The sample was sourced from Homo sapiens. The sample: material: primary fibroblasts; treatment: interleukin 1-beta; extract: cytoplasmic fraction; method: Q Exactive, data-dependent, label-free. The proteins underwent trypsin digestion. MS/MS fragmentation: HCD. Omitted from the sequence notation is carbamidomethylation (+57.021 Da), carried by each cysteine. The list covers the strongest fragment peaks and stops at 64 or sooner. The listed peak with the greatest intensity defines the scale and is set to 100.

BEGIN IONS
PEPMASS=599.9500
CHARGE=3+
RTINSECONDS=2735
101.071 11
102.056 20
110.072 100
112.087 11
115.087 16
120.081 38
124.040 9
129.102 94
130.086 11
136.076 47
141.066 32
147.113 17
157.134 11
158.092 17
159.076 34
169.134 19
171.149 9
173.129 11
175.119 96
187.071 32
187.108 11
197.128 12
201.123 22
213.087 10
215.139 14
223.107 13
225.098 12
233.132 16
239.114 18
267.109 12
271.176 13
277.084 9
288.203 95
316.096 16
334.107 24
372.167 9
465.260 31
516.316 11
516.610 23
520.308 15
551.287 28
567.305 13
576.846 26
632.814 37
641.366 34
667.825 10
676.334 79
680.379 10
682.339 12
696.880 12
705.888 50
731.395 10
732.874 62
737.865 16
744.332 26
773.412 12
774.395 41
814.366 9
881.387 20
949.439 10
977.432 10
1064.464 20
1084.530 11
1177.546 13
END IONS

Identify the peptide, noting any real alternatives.
GEM(ox)LSYGDRQEVEIR
Probability: 90%

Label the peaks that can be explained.
* 101.071 = imm(Q)
* 102.056 = imm(E)
* 112.087 = imm(R-NH3)
* 136.076 = imm(Y)
* 158.092 = y_1-NH3
* 159.076 = a_2
* 173.129 = int. LS-CO
* 175.119 = y_1
* 187.071 = b_2
* 201.123 = int. LS
* 271.176 = y_2-NH3
* 277.084 = int. EM(ox)
* 288.203 = y_2
* 316.096 = b_3-H2O
* 334.107 = b_3
* 465.260 = y_7++
* 516.316 = y_4
* 551.287 = y_9++
* 632.814 = y_10++
* 667.825 = y_11-NH3++
* 676.334 = y_11++
* 732.874 = y_12++
* 773.412 = y_6
* 1084.530 = y_9-NH3